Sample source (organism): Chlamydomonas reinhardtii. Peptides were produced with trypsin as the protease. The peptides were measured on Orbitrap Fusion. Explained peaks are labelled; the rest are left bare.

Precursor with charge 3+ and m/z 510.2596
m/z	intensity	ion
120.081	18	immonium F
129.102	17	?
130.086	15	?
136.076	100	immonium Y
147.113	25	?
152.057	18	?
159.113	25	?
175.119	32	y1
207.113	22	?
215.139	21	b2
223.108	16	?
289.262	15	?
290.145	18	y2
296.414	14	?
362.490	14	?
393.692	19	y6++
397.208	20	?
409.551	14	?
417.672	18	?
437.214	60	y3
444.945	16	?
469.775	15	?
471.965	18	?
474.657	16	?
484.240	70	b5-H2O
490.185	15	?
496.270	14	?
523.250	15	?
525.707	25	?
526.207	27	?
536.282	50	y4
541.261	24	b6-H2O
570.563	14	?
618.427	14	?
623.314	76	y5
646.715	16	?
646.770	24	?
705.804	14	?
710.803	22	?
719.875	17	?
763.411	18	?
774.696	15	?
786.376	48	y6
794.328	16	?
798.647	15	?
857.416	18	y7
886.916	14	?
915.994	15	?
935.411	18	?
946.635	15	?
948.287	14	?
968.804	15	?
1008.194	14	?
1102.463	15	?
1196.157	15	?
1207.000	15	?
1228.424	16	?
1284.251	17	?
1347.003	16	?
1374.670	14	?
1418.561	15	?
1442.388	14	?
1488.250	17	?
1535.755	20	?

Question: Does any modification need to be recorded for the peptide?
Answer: No, there is none to report.

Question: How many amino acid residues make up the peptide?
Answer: The peptide has 14 residues.

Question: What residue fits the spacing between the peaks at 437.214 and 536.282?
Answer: Peak-to-peak difference 99.068; matches valine (V), residue mass 99.068.

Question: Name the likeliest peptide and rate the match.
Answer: LTTADGLAYSVFDR - 99%

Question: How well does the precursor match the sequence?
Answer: The calculated m/z comes out at 510.2596, for an error of 0.0 ppm.

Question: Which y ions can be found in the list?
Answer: y1, y2, y3, y4, y5, y6 and y7.